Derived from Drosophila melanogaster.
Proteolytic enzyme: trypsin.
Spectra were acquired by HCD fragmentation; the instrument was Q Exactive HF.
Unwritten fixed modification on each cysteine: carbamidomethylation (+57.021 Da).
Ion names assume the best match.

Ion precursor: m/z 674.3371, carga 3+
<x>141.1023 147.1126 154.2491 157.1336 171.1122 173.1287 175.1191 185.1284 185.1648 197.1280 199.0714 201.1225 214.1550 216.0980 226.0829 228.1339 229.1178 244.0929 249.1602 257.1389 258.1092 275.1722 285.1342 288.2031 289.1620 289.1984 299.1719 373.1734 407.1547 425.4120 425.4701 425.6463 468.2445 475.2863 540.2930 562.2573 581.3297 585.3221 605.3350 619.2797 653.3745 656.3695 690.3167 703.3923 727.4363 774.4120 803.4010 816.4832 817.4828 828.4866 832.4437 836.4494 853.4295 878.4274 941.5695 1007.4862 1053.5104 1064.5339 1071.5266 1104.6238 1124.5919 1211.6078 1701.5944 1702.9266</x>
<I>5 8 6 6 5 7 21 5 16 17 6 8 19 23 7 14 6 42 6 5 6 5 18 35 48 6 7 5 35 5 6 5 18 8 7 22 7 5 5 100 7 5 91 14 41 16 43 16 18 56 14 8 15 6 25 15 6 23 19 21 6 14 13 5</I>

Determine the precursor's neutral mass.
2019.989 Da. Working: subtract the proton mass 1.00728 from the m/z, then multiply by 3.

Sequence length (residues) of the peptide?
Peptide length = 20 residues.

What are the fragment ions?
b2: 171.1122
y1: 175.1191
internal-GGT: 216.0980
y2: 289.1620
internal-IAGG: 299.1719
internal-GSEV: 373.1734
b5-18: 468.2445
y5: 562.2573
b6: 585.3221
y6: 619.2797
y7: 690.3167
y8: 803.4010
y10: 1007.4862
b11: 1071.5266

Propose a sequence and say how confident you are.
LGSEVVATEQGFIAGGTDNR, 99%

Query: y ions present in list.
y1, y2, y5, y6, y7, y8 and y10.

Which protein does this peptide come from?
NADH-ubiquinone oxidoreductase 75 kDa subunit, mitochondrial (ND-75, Q94511), residues 374 to 393 (shared; other genes: 1).

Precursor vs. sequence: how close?
By calculation the m/z is 674.3360, which means an error of +1.6 ppm.

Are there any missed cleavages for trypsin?
No missed cleavages.